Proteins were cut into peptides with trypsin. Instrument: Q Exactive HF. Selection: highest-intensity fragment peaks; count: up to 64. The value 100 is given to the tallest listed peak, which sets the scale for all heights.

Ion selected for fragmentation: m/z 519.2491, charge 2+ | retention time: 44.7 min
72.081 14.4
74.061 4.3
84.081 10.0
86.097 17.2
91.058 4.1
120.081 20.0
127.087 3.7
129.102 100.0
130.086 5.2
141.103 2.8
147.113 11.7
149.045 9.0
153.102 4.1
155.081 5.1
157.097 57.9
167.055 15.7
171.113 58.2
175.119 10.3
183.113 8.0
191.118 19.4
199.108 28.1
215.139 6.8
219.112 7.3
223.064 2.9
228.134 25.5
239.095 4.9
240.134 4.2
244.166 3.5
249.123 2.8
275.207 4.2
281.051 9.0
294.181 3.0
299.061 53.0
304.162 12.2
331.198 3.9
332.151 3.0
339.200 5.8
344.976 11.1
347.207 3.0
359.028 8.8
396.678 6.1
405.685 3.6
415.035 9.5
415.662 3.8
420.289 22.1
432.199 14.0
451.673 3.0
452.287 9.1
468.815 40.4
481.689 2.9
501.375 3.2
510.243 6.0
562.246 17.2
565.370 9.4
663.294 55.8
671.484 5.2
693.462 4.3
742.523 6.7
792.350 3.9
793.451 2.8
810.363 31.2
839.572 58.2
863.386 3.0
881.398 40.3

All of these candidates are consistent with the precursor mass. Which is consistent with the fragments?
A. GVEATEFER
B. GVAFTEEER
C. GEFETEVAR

The answer is B, GVAFTEEER. Matching b and y ions: 5 for A, 11 for B and 3 for C.

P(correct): 0.99
What each peak is: {"imm(V)": 72.081, "imm(T)": 74.061, "imm(F)": 120.081, "a_2": 129.102, "b_2": 157.097, "int. VA": 171.113, "y_1": 175.119, "int. AF-CO": 191.118, "int. AF": 219.112, "b_3": 228.134, "int. FT": 249.123, "y_2": 304.162, "y_5 2+": 332.151, "y_6-H2O 2+": 396.678, "y_6 2+": 405.685, "y_7-H2O 2+": 432.199, "parent-H2O 2+": 510.243, "y_4": 562.246, "y_5": 663.294, "y_6-H2O": 792.350, "y_6": 810.363, "b_8": 863.386, "y_7": 881.398}
Further peaks fit a co-eluting peptide: TPPAAVLLKK (2+), giving y_1 147.113, b_2 199.108, y_2 275.207, y_4 501.375, y_6 671.484, y_7 742.523, y_8 839.572